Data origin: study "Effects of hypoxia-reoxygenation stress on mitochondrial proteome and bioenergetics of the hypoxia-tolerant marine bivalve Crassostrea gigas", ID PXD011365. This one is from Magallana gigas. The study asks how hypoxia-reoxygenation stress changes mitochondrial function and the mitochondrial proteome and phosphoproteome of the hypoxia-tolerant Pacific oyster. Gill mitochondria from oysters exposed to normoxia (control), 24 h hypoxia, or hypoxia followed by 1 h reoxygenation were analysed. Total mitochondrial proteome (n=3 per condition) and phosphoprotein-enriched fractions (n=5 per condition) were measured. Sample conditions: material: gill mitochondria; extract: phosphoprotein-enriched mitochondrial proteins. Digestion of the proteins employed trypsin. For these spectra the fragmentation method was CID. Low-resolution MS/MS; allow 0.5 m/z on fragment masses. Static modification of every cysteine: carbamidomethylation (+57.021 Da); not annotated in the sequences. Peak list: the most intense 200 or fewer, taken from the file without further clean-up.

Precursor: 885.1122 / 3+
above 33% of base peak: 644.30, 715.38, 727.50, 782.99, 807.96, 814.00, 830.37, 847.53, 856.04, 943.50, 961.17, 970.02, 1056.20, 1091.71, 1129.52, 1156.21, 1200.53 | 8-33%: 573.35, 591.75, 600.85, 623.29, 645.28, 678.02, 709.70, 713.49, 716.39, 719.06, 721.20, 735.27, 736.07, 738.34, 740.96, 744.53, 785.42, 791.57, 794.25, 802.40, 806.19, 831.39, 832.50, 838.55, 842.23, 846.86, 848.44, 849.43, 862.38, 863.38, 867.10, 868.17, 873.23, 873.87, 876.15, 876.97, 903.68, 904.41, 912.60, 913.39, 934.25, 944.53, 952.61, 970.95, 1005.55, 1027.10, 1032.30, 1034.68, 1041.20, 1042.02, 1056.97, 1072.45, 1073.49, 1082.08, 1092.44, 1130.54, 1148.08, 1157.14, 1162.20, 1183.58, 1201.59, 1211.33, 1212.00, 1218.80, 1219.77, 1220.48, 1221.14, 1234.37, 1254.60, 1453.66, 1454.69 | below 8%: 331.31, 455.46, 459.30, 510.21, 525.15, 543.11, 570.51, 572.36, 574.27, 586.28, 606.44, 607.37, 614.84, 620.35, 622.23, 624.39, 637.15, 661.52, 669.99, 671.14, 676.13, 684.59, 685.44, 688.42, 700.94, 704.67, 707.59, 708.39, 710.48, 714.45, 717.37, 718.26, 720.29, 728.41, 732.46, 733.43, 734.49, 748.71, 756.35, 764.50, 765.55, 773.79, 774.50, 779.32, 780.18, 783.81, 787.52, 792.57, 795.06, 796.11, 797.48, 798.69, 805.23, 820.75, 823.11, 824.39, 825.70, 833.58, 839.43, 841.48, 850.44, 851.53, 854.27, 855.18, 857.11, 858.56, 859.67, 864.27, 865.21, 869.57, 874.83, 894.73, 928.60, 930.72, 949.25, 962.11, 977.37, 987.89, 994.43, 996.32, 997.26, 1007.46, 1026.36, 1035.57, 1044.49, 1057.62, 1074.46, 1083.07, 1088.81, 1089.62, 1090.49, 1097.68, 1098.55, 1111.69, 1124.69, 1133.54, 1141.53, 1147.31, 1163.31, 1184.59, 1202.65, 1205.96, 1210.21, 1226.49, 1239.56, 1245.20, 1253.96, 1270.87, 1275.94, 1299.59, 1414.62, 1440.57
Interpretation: LTQENFDLQHQVQELDAANAGLAK
Estimated confidence: near certain, 99%
Other contenders: nothing close
PTMs: none | Elemental formula: C114H181N33O40 | Theoretical neutral mass: 2652.3144 Da | Precursor mass error: +0.2 ppm | Explained intensity: 43%
Assignments:
ion	m/z
y9	830.37
b14++	856.04
y18++	961.17
y15++	782.99
b16++	970.02
y10	943.50
y20++	1091.71
y8	715.38
y22+++	814.00
y12	1200.53
y21++	1156.21
y7	644.30
b12++	727.50
y9 13C	831.39
y19++	1034.68
b18++	1041.20
y11	1072.45
b15++	912.60
y17++ or b15-H2O++	903.68
b13++	791.57
b22++	1218.80
y6	573.35
y10 13C	944.53
y12 13C	1201.59
b17++	1005.55
y8 13C	716.39
y16++ or b14-H2O++	846.86
y11 13C	1073.49
b21++	1162.20
y12-NH3	1183.58
b12	1453.66
y12++	600.85
b11++	678.02
b12 13C	1454.69
y7 13C	645.28
y6 13C	574.27
b5	586.28
y5	459.30
b10	1226.49
y13	1299.59
y12-NH3 13C	1184.59